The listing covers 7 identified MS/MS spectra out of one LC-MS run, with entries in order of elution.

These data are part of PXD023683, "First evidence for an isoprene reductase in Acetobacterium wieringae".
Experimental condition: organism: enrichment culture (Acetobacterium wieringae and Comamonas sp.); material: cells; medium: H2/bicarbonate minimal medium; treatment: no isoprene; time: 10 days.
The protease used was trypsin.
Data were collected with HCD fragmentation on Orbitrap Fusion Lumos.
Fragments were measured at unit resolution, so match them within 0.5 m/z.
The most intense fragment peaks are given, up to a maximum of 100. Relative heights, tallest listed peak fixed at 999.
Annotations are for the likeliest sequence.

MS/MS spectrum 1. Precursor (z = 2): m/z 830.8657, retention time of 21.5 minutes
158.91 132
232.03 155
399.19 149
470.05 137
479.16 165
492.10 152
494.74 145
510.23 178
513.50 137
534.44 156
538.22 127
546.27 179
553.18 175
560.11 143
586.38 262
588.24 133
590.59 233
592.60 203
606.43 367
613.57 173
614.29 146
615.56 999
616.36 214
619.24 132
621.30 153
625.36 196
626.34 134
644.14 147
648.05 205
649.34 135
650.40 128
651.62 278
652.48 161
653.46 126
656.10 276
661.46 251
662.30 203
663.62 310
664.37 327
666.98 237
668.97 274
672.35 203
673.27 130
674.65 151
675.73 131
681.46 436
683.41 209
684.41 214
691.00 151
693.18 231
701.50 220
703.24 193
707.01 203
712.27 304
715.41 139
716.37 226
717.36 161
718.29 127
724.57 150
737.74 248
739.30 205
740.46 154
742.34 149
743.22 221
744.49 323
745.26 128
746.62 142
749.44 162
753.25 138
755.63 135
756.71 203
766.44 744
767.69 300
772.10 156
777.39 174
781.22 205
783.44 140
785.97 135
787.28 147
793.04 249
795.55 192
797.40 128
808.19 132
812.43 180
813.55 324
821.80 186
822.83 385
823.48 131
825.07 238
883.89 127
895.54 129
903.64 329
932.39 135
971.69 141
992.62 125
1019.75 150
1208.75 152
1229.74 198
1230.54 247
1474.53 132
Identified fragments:
232.03 → y2 +GR
766.44 → y8
903.64 → y9 +H
1229.74 → y12 +PND
615.56 → y12^2+
672.35 → y13^2+ +N
1474.53 → y14 +M
895.54 → b8
992.62 → b9 +P
749.44 → y8-NH3
606.43 → y12-H2O^2+
625.36 → b6-H2O
821.80 → precursor-H2O^2+
822.83 → precursor-NH3^2+
Best candidate: SVMNPNDHPHGGGEGR
Posterior probability: 0.98

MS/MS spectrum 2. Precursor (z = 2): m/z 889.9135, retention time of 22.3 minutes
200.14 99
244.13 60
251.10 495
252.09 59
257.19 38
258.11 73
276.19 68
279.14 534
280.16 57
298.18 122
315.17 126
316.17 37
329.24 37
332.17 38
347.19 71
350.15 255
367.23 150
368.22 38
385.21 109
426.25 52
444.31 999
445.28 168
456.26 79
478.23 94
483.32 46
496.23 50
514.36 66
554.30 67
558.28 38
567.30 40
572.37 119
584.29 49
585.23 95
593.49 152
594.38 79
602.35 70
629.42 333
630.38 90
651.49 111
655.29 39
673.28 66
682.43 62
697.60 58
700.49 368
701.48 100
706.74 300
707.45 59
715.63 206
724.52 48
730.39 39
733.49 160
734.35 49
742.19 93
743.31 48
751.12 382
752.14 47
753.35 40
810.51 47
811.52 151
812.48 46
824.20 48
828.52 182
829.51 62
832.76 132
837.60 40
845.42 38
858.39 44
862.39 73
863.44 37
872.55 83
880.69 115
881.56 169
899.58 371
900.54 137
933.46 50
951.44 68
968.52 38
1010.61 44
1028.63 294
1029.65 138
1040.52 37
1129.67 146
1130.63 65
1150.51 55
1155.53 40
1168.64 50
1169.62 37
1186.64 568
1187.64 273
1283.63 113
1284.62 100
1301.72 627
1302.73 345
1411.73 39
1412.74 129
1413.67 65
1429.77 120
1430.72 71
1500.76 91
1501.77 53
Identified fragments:
276.19 → y2 +EK
347.19 → y3 +A
444.31 → y4 +P
572.37 → y5 +K
629.42 → y6 +G
700.49 → y7 +A
828.52 → y8 +Q
899.58 → y9 +A
1028.63 → y10 +E
1129.67 → y11 +T
1186.64 → y12 +G
1301.72 → y13 +N[Deamidated]
651.49 → y13^2+
1429.77 → y14 +Q
715.63 → y14^2+
1500.76 → y15 +A
751.12 → y15^2+
832.76 → y16^2+ +Y
279.14 → b2 +DY
350.15 → b3 +A
478.23 → b4 +Q
951.44 → b9
1150.51 → b11 +QA
258.11 → y2-H2O
329.24 → y3-H2O
426.25 → y4-H2O
554.30 → y5-H2O
682.43 → y7-H2O
810.51 → y8-H2O
811.52 → y8-NH3
1010.61 → y10-H2O
1168.64 → y12-H2O
1283.63 → y13-H2O
1411.73 → y14-H2O
1412.74 → y14-NH3
332.17 → b3-H2O
733.49 → b7-H2O
862.39 → b8-H2O
933.46 → b9-H2O
251.10 → a2
445.28 → y4 iso1
630.38 → y6 iso1
701.48 → y7 iso1
812.48 → y8-NH3 iso1
829.51 → y8 iso1
900.54 → y9 iso1
1029.65 → y10 iso1
1130.63 → y11 iso1
1187.64 → y12 iso1
1284.62 → y13-H2O iso1
1302.73 → y13 iso1
1413.67 → y14-NH3 iso1
1430.72 → y14 iso1
1501.77 → y15 iso1
Best candidate: DYAQN[Deamidated]GTEAQAGKPAEK
Posterior probability: 0.99

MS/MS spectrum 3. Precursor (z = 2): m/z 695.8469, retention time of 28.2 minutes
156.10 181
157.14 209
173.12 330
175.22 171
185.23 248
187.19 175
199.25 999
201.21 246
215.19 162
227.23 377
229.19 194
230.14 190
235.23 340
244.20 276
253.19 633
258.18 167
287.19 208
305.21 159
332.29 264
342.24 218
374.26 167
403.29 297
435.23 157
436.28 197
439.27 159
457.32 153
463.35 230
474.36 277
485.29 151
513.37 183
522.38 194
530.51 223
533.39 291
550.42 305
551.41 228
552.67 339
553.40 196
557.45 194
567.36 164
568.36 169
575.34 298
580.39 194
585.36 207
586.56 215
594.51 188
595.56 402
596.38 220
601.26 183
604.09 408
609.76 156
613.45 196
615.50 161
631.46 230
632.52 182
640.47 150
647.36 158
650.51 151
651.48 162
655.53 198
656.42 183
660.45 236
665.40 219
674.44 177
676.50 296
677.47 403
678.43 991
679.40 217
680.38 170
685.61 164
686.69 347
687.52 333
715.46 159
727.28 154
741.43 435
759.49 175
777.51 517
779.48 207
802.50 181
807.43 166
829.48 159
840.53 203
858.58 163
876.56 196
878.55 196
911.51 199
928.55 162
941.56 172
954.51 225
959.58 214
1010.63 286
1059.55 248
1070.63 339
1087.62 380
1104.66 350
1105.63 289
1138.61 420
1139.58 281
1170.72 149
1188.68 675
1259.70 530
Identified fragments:
156.10 → y1 +H
253.19 → y2 +P
665.40 → y6
802.50 → y7 +H
1059.55 → y10 +GAE
604.09 → y11^2+ +F
660.45 → y12^2+ +L
185.23 → b2 +AL
332.29 → b3 +F
911.51 → b9
1010.63 → b10 +V
1138.61 → b11 +Q
235.23 → y2-H2O
779.48 → b8-H2O
157.14 → a2
686.69 → precursor-H2O^2+
1139.58 → b11 iso1
Best candidate: ALFGAEHANVQPH
Posterior probability: 0.99

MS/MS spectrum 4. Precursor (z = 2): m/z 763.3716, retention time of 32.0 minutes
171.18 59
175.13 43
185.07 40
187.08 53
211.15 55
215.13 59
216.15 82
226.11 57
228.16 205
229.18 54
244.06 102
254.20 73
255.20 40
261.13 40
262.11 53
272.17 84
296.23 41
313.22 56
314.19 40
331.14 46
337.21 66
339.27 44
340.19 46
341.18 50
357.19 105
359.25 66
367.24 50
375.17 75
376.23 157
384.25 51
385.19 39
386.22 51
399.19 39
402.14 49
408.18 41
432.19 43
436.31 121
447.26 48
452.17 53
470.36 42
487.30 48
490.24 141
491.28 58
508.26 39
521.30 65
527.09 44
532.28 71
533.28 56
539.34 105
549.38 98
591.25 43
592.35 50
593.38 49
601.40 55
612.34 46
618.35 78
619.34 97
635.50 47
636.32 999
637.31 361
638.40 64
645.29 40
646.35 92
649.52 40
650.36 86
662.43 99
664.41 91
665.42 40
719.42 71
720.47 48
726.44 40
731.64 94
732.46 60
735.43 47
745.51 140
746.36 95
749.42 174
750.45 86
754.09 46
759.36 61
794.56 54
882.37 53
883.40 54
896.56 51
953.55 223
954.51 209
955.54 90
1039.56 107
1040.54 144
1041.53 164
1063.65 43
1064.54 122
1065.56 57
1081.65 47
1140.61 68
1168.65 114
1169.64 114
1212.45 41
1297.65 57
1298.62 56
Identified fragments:
262.11 → y2 +DK
376.23 → y3 +N
539.34 → y4 +Y
636.32 → y5 +P
749.42 → y6 +L
896.56 → y7 +F
953.55 → y8 +G
1081.65 → y9 +Q
1168.65 → y10 +S
1297.65 → y11 +E
228.16 → b2 +LN
357.19 → b3 +E
359.25 → y3-NH3
521.30 → y4-H2O
618.35 → y5-H2O
619.34 → y5-NH3
1063.65 → y9-H2O
1064.54 → y9-NH3
211.15 → b2-NH3
339.27 → b3-H2O
340.19 → b3-NH3
612.34 → b6-NH3
759.36 → b7-NH3
637.31 → y5 iso1
750.45 → y6 iso1
1065.56 → y9-NH3 iso1
1298.62 → y11 iso1
Best candidate: LNESQGFLPYNDK selected as M+1
Posterior probability: 0.99

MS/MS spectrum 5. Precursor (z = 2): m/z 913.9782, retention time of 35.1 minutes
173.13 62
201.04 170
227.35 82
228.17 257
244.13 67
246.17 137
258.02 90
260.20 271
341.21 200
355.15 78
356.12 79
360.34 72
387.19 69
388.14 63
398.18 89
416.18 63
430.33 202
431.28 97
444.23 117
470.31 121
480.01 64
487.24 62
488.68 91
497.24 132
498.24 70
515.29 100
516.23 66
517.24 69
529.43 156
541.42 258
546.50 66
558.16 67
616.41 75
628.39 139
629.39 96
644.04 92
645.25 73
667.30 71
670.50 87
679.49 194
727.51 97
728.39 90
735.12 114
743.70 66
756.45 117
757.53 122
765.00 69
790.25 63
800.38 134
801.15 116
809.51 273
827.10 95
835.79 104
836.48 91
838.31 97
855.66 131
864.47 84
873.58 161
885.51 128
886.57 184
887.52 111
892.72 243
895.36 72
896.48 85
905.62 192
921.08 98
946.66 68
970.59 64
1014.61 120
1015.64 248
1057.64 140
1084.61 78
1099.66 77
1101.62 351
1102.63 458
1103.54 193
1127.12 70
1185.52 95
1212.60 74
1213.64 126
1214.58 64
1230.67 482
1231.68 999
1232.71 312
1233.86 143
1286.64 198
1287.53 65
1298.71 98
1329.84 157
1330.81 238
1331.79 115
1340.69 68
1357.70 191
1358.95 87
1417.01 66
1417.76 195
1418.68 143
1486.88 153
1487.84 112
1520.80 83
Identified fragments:
260.20 → y2 +LK
444.23 → y4 +AI
541.42 → y5 +P
670.50 → y6 +E
727.51 → y7 +G
855.66 → y8 +K
970.59 → y9 +D
1057.64 → y10 +S
529.43 → y10^2+
1185.52 → y11 +Q
1357.70 → y13 +GD
679.49 → y13^2+
1486.88 → y14 +E
800.38 → y15^2+ +L
228.17 → b2 +[Carbamyl]-LA
341.21 → b3 +L
470.31 → b4 +E
1286.64 → b12
1340.69 → y13-NH3
1287.53 → b12 iso1
1487.84 → y14 iso1
Best candidate: [Carbamyl]-LALEGDQSDKGEPAILK
Posterior probability: 0.85

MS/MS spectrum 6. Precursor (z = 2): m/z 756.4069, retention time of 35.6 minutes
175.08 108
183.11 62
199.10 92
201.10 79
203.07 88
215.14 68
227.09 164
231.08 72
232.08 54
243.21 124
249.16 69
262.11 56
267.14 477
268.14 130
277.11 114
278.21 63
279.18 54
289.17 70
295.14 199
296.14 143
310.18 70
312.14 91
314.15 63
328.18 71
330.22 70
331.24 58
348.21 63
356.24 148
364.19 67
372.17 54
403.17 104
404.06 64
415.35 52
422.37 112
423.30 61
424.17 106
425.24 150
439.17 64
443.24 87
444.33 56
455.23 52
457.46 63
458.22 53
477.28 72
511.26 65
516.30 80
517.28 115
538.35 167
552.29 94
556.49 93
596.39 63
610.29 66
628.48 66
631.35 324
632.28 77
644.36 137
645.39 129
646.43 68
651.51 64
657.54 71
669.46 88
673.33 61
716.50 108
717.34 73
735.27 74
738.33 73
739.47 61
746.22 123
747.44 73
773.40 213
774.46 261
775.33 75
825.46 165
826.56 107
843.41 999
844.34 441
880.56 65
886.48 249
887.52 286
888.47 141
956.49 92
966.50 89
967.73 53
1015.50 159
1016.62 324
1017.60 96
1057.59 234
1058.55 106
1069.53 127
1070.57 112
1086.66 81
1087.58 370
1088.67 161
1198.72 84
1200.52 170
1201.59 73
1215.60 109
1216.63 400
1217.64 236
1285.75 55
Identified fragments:
175.08 → y1 +R
631.35 → y6
746.22 → y7 +N[Deamidated]
843.41 → y8 +P
422.37 → y8^2+
956.49 → y9 +L
1057.59 → y10 +T
1285.75 → y12 +EV
227.09 → b2 +LL
356.24 → b3 +E
455.23 → b4 +V
556.49 → b5 +T
669.46 → b6 +L
538.35 → b5-H2O
651.51 → b6-H2O
199.10 → a2
328.18 → a3
632.28 → y6 iso1
844.34 → y8 iso1
1058.55 → y10 iso1
Best candidate: LLEVTLPN[Deamidated]GVANDR
Posterior probability: 0.95

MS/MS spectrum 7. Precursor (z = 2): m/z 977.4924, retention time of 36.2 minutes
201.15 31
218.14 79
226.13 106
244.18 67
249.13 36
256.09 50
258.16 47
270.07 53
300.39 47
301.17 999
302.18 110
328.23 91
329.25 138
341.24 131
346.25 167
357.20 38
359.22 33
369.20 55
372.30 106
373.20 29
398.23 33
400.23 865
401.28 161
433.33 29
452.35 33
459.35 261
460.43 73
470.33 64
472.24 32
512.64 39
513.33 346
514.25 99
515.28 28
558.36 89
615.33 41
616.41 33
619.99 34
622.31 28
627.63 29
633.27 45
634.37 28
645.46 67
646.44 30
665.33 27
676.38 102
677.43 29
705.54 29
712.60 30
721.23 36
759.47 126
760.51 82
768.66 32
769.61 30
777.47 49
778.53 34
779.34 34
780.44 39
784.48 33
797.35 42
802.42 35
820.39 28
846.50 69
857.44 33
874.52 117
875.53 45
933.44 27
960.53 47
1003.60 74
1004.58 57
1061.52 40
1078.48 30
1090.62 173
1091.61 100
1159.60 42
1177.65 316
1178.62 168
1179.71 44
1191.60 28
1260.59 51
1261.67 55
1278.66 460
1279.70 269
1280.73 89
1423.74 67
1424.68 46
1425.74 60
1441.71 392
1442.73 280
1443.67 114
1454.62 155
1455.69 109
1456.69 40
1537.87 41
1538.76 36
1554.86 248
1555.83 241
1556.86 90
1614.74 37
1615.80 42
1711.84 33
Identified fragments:
218.14 → y2 +AK
346.25 → y3 +Q
459.35 → y4 +I
558.36 → y5 +V
645.46 → y6 +S
874.52 → y8 +DN
1003.60 → y9 +E
1090.62 → y10 +S
1177.65 → y11 +S
1278.66 → y12 +T
1441.71 → y13 +Y
1554.86 → y14 +L
244.18 → b2 +[Carbamyl]-TV
301.17 → b3 +G
400.23 → b4 +V
513.33 → b5 +L
676.38 → b6 +Y
777.47 → b7 +T
201.15 → y2-NH3
328.23 → y3-H2O
329.25 → y3-NH3
857.44 → y8-NH3
1159.60 → y11-H2O
1260.59 → y12-H2O
1261.67 → y12-NH3
1423.74 → y13-H2O
1537.87 → y14-NH3
226.13 → b2-H2O
846.50 → b8-H2O
933.44 → b9-H2O
372.30 → a4
759.47 → y7 or b7-H2O
401.28 → b4 iso1
460.43 → y4 iso1
514.25 → b5 iso1
646.44 → y6 iso1
677.43 → b6 iso1
875.53 → y8 iso1
1004.58 → y9 iso1
1091.61 → y10 iso1
1178.62 → y11 iso1
1279.70 → y12 iso1
1442.73 → y13 iso1
1538.76 → y14-NH3 iso1
1555.83 → y14 iso1
Best candidate: [Carbamyl]-TVGVLYTSSEDNSVIQAK
Posterior probability: 0.90